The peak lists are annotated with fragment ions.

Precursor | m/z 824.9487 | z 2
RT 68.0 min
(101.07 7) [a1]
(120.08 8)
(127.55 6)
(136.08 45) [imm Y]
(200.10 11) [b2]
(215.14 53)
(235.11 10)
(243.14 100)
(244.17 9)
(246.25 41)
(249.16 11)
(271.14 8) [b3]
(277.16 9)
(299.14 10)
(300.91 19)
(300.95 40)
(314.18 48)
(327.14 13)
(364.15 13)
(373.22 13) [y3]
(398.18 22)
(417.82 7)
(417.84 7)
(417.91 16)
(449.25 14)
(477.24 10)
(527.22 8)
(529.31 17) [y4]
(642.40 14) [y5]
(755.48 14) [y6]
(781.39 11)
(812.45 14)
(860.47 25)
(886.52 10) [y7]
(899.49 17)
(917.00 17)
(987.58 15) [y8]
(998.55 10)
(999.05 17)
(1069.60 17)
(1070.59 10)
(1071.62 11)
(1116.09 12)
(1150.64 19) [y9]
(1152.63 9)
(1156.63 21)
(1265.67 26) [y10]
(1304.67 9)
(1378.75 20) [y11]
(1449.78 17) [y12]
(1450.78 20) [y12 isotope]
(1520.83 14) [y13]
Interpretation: QAALDYTMILRPEK
How sure: very high
PTMs: none
Error: +10.6 ppm
Bonds covered: 11 of 13
Neutral mass: 1647.883 Da

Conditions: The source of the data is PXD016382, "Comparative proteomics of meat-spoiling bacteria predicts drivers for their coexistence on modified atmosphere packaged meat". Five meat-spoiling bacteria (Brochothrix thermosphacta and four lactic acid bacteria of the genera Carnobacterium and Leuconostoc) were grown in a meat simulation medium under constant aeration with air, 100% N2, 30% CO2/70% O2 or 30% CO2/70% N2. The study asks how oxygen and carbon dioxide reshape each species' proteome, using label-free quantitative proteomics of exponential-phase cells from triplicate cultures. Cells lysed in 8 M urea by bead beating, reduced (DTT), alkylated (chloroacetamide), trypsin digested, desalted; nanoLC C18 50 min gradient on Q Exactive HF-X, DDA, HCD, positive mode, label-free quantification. Recorded for this sample: material: bacterial cells; medium: meat simulation medium; time: exponential growth phase. The sample was digested using trypsin. The instrument was Q Exactive HF-X, and the fragmentation method was HCD.